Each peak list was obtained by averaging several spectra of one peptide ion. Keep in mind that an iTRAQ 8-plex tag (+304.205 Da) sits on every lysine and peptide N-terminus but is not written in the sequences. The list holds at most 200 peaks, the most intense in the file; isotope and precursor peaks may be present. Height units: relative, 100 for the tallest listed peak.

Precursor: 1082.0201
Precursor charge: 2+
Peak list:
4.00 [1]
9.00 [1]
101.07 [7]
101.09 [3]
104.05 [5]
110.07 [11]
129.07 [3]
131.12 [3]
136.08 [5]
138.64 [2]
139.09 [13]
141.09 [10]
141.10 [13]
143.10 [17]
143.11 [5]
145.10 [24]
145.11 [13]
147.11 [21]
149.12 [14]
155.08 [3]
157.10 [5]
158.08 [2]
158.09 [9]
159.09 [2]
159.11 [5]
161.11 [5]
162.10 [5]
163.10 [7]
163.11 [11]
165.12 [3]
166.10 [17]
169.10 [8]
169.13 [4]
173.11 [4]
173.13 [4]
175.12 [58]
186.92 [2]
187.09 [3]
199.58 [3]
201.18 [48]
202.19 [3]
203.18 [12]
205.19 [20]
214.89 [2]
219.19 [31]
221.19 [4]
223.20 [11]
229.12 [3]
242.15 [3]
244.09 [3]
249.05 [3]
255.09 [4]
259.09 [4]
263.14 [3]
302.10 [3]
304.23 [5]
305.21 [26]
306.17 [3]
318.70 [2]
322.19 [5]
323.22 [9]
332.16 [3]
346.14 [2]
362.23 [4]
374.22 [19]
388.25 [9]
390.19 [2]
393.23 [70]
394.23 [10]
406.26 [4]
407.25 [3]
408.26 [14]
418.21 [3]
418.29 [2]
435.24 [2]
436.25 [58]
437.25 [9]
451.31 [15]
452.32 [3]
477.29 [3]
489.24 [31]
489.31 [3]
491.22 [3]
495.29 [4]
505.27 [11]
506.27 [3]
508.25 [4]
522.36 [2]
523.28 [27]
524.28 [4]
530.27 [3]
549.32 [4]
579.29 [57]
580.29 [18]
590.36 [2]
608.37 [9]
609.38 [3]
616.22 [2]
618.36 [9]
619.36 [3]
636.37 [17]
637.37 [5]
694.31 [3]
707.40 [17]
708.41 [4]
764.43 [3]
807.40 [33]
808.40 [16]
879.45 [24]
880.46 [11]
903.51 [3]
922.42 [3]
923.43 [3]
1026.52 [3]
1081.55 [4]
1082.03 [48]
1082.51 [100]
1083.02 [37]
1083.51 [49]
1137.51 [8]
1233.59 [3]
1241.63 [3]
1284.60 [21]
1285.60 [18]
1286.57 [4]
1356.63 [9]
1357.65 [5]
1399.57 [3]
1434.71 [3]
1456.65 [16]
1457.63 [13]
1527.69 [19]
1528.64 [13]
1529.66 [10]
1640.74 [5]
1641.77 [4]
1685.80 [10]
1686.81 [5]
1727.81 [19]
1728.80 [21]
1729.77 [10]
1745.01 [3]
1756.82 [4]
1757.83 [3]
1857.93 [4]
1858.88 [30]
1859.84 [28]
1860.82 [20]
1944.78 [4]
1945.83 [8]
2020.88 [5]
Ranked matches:
  MSLAGDFSGADIDADAFR: 99%
Modifications: only the fixed ones
Explained intensity: 47%
Bonds covered: 15 of 17
Protein: Protein AsmA (asmA, P28249)
Protein positions: 428-445
Taxon: Escherichia coli
Residues whose order the peaks leave open: S8-A10
Fragment ions:
  175.12 y1
  322.19 y2
  393.23 y3
  508.25 y4
  579.29 y5
  694.31 y6
  807.40 y7
  922.42 y8
  1137.51 y11
  1284.60 y12
  1399.57 y13
  1456.65 y14
  1527.69 y15
  1640.74 y16
  1727.81 y17
  436.25 b1
  523.28 b2
  636.37 b3
  707.40 b4
  764.43 b5
  879.45 b6
  1026.52 b7
  1241.63 b10
  1356.63 b11
  158.09 y1-NH3
  491.22 y4-NH3
  505.27 b2-H2O
  618.36 b3-H2O
  408.26 a1
  495.29 a2
  608.37 a3
  1082.03 prec 2+
  101.07 int. AG-CO
  129.07 int. AG
  229.12 int. DI
  242.15 int. LAG
  244.09 int. AGD
  302.10 int. DAD
  104.05 imm. M
  305.21 cleaved tag
  159.09 y1-NH3 isotope
  394.23 y3 isotope
  437.25 b1 isotope
  506.27 b2-H2O isotope
  524.28 b2 isotope
  580.29 y5 isotope
  609.38 a3 isotope
  619.36 b3-H2O isotope
  637.37 b3 isotope
  708.41 b4 isotope
  808.40 y7 isotope
  880.46 b6 isotope
  923.43 y8 isotope
  1285.60 y12 isotope
  1357.65 b11 isotope
  1457.63 y14 isotope
  1641.77 y16 isotope
  1728.80 y17 isotope

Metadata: Sample source (organism): Escherichia coli. MS2 fragmentation method: HCD.